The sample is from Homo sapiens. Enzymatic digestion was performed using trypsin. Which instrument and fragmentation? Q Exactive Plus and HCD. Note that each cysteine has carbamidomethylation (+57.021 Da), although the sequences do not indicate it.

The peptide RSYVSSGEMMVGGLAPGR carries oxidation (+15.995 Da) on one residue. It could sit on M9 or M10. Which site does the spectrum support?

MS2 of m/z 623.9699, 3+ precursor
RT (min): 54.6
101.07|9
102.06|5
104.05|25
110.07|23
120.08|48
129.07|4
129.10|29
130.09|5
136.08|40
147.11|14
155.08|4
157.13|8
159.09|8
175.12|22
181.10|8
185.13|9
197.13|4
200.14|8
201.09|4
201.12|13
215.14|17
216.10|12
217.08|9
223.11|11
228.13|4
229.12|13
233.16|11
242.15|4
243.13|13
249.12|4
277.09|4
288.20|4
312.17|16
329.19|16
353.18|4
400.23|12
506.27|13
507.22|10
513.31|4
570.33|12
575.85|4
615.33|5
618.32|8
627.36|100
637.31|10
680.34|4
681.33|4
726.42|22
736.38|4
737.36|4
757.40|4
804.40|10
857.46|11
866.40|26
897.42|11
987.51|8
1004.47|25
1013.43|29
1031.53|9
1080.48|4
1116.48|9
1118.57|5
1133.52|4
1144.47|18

Take b9²⁺ at 507.22, y9 at 857.46 and b9 at 1013.43: this evidence fits M9 and not M10. M9 is the site: RSYVSSGEM(ox)MVGGLAPGR.

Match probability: 99%
Annotated peaks:
y1 175.12
y3 329.19
y4 400.23
y5 513.31
y6 570.33
y7 627.36
y8 726.42
y9 857.46
b4 506.27
b6 680.34
b7 737.36
b8 866.40
b9 1013.43
b9²⁺ 507.22
b10 1144.47
y3-NH3 312.17
b10-CH4SO 1080.48
a10 1116.48
internal-PG 155.08
internal-LA-CO 157.13
internal-LA 185.13
internal-GGL 228.13
internal-GLA 242.15
internal-EM(ox) 277.09
E immonium 102.06
M immonium 104.05
Y immonium 136.08